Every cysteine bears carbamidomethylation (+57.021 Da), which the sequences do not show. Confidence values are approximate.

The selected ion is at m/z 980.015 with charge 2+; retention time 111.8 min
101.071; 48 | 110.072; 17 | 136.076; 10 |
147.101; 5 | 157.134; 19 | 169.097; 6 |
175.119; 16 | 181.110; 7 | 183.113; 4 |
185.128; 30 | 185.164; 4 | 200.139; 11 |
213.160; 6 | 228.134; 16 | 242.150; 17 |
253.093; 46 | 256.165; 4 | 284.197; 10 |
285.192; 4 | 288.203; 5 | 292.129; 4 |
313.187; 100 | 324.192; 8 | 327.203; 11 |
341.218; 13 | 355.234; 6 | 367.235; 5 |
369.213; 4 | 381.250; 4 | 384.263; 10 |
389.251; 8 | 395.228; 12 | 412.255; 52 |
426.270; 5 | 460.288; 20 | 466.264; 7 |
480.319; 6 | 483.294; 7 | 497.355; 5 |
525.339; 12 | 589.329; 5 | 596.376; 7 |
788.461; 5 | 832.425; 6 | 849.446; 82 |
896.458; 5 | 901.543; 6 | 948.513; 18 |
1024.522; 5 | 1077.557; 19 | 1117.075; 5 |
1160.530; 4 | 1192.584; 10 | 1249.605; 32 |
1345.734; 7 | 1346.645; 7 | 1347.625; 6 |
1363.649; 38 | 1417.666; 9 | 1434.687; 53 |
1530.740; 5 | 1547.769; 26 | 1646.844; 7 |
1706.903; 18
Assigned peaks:
y1 +R: 175.12
y2 +L: 288.20
y3 +T: 389.25
y4 +A: 460.29
y5 +E: 589.33
y7 +PY: 849.45
y8 +V: 948.51
y9 +E: 1077.56
y10 +D: 1192.58
y11 +G: 1249.61
y12 +N: 1363.65
y13 +A: 1434.69
y14 +L: 1547.77
y15 +V: 1646.84
b2 +AL: 185.13
b3 +Q: 313.19
b4 +V: 412.26
b5 +L: 525.34
b6 +A: 596.38
y7-NH3: 832.43
y13-NH3: 1417.67
y14-NH3: 1530.74
b4-NH3: 395.23
a2: 157.13
a3: 285.19
a4: 384.26
internal VL-CO: 185.16
internal QV-CO: 200.14
internal VL: 213.16
internal QV: 228.13
internal LQ: 242.15
internal VLA: 284.20
internal LQV: 341.22
imm Q: 101.07
imm Y: 136.08
Proposed sequence: ALQVLANGDEVPYEATLR
How sure: firm, 99%
Elemental formula: C86H139N23O29
Explained intensity: 76%
Bonds covered: 15 of 17
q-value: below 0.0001
From protein: Uncharacterized protein (CHLRE_04g216203v5, A0A2K3DTN6)
Residues: 36-53
Order taken from the database: A1-L2, P12-Y13

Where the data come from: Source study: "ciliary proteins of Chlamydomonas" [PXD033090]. The biological material was derived from Chlamydomonas reinhardtii. Experimental condition: strain: 21gr (CC-1690, mt+); genotype: wild type; material: cilia. enzyme=trypsin. Precursors were fragmented using HCD; instrument: Q Exactive HF.